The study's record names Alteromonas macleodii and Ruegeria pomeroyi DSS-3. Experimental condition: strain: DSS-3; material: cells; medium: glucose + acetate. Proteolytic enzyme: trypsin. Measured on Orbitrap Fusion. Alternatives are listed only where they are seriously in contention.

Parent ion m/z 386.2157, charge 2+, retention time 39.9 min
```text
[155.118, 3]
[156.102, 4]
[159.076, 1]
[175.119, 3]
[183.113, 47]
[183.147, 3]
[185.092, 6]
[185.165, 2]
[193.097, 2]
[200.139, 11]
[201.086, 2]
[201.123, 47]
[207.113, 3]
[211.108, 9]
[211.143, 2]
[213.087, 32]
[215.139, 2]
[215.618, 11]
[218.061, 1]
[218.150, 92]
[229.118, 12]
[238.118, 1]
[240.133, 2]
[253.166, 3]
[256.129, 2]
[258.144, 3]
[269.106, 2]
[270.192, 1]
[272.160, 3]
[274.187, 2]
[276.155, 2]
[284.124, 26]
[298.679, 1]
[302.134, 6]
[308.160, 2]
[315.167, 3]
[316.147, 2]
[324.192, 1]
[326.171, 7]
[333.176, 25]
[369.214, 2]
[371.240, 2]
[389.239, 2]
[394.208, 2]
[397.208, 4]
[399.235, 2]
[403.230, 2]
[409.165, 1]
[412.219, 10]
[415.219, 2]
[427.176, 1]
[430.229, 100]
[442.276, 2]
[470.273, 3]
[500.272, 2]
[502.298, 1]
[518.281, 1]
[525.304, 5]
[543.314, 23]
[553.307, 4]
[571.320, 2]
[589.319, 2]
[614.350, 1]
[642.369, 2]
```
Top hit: EVLPDAK
Confidence in the match: 0.98
Elemental formula: C34H58N8O12
Theoretical neutral mass: 770.4174 Da
Precursor mass error: -0.7 ppm
Intensity explained: 77%
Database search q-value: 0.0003
Protein match: Small ribosomal subunit protein uS7 (rpsG, Q5LMR3)
Taxon: Ruegeria pomeroyi
Observed mass: 770.417 Da
Peaks accounted for:
```text
[155.118, 3] ?
[156.102, 4] ?
[159.076, 1] ?
[175.119, 3] ?
[183.113, 47] ?
[183.147, 3] LP-CO internal
[185.092, 6] PD-CO internal
[185.165, 2] ?
[193.097, 2] ?
[200.139, 11] y2-H2O
[201.086, 2] ?
[201.123, 47] a2
[207.113, 3] ?
[211.108, 9] b2-H2O
[211.143, 2] LP internal
[213.087, 32] PD internal
[215.139, 2] ?
[215.618, 11] y4^2
[218.061, 1] ?
[218.150, 92] y2
[229.118, 12] b2
[238.118, 1] ?
[240.133, 2] ?
[253.166, 3] ?
[256.129, 2] ?
[258.144, 3] ?
[269.106, 2] ?
[270.192, 1] ?
[272.160, 3] y5^2
[274.187, 2] ?
[276.155, 2] ?
[284.124, 26] PDA internal
[298.679, 1] ?
[302.134, 6] ?
[308.160, 2] ?
[315.167, 3] y3-H2O
[316.147, 2] y3-NH3
[324.192, 1] b3-H2O
[326.171, 7] LPD internal
[333.176, 25] y3
[369.214, 2] ?
[371.240, 2] ?
[389.239, 2] ?
[394.208, 2] ?
[397.208, 4] LPDA internal
[399.235, 2] ?
[403.230, 2] ?
[409.165, 1] ?
[412.219, 10] y4-H2O
[415.219, 2] ?
[427.176, 1] ?
[430.229, 100] y4
[442.276, 2] ?
[470.273, 3] ?
[500.272, 2] ?
[502.298, 1] ?
[518.281, 1] ?
[525.304, 5] y5-H2O
[543.314, 23] y5
[553.307, 4] ?
[571.320, 2] ?
[589.319, 2] ?
[614.350, 1] ?
[642.369, 2] ?
```